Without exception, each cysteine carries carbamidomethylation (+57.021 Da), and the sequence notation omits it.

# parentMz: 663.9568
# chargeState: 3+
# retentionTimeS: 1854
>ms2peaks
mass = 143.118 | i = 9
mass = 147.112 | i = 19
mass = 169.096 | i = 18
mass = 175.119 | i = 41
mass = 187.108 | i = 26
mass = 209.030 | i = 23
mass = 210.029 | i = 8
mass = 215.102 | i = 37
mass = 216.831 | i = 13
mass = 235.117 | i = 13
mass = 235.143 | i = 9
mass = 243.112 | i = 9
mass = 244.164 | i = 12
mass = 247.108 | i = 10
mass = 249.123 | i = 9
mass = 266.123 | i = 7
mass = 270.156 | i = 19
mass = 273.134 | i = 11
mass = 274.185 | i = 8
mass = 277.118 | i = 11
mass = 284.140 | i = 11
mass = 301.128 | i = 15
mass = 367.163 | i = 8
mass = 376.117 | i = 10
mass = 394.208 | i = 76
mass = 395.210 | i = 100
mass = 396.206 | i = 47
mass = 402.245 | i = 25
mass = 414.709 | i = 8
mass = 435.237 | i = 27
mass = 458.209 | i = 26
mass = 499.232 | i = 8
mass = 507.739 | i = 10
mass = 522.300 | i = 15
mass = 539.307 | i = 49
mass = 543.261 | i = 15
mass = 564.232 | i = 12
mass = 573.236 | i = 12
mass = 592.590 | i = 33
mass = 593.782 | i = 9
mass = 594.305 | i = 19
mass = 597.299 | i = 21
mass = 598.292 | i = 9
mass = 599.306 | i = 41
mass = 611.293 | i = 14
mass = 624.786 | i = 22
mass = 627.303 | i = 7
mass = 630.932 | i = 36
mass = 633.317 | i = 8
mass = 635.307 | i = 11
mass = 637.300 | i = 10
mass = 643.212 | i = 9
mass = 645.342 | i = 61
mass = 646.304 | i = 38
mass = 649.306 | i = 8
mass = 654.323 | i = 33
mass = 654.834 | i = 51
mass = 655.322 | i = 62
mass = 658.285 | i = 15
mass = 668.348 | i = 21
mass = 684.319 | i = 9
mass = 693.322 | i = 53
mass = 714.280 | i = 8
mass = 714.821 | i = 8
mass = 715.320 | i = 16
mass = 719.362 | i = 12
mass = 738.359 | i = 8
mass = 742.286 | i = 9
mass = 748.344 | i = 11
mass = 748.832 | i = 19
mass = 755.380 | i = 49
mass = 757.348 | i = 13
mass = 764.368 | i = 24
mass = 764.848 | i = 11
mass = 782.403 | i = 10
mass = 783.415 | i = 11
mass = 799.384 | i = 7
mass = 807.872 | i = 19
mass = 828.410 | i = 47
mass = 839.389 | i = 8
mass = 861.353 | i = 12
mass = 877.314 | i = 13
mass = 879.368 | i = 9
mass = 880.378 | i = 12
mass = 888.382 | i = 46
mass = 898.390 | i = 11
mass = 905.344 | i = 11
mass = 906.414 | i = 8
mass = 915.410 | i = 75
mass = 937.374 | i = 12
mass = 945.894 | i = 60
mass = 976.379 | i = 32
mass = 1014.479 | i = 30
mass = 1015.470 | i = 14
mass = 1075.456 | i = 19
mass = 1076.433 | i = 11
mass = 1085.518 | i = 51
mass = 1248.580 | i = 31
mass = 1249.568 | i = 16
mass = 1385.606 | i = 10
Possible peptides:
1) VDCTQ(+0.98)HYAVCSEHQVR, probability 0.80
2) anything else, probability 0.20
Measured neutral mass: 1988.849 Da
Peaks accounted for: y7 at 915.410; y15^2+ at 945.894; y11^2+ at 693.322; y9 at 1085.518; y6 at 755.380; y4 at 539.307; y14^2+ at 888.382; y1 at 175.119; b2 at 215.102; y15^3+ at 630.932; y14^3+ at 592.590; b8 at 976.379; y10 at 1248.580; y8 at 1014.479; y7^2+ at 458.209; a2 at 187.108; y3 at 402.245; y10^2+ at 624.786; y5 at 668.348; y4^2+ at 270.156; y12-H2O^2+ at 748.832; b9 at 1075.456; y9^2+ at 543.261; parent-NH3^3+ at 658.285; y15-NH3^2+ at 937.374; b7 at 905.344; y7-NH3 at 898.390; y8^2+ at 507.739; y11-H2O^2+ at 684.319; y14-H2O^2+ at 879.368; b6 at 742.286; y8-NH3^2+ at 499.232; y2 at 274.185; y6-NH3 at 738.359

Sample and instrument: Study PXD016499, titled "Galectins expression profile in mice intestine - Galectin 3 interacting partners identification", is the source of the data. Source species: Mus musculus. The sample: strain: C57BL/6; material: jejunum enterocytes. Proteins were subjected to digestion with trypsin. Fragmentation mode: HCD.